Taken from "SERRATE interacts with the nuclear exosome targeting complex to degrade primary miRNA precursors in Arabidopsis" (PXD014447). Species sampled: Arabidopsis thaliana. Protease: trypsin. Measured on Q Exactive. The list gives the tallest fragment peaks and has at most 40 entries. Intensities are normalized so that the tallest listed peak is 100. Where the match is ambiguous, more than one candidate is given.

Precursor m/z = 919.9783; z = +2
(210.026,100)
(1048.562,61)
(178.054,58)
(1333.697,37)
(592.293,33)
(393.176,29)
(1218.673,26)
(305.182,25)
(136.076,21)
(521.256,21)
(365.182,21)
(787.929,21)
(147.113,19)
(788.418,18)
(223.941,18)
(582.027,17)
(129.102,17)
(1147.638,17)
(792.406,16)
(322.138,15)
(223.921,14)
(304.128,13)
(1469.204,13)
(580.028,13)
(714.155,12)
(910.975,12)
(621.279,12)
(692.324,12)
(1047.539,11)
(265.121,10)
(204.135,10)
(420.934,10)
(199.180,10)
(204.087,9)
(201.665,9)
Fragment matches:
- y1 +K, 147.113
- y3 +GT, 305.182
- y5 +SE, 521.256
- y6 +A, 592.293
- y8 +TV, 792.406
- y10 +KQ, 1048.562
- y11 +V, 1147.638
- y12 +A, 1218.673
- y13 +D, 1333.697
- y16^2 +GAI, 787.929
- b2 +YT, 265.121
- b3 +G, 322.138
- b4 +A, 393.176
- b6 +ID, 621.279
- b7 +A, 692.324
- b10 +VKQ, 1047.539
- y1-H2O, 129.102
- b3-H2O, 304.128
- a4, 365.182
- p-H2O^2, 910.975
- immonium Y, 136.076
Hits:
1. YTGAIDAVKQTVASEGTK, probability 0.99
Mods: none
Elemental formula: C79H131N21O29
Calculated mass: 1837.9422 Da
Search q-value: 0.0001
Measured neutral mass: 1837.942 Da
Order not shown by the fragments: Y1-T2, K9-Q10, T11-V12, S14-E15, G16-T17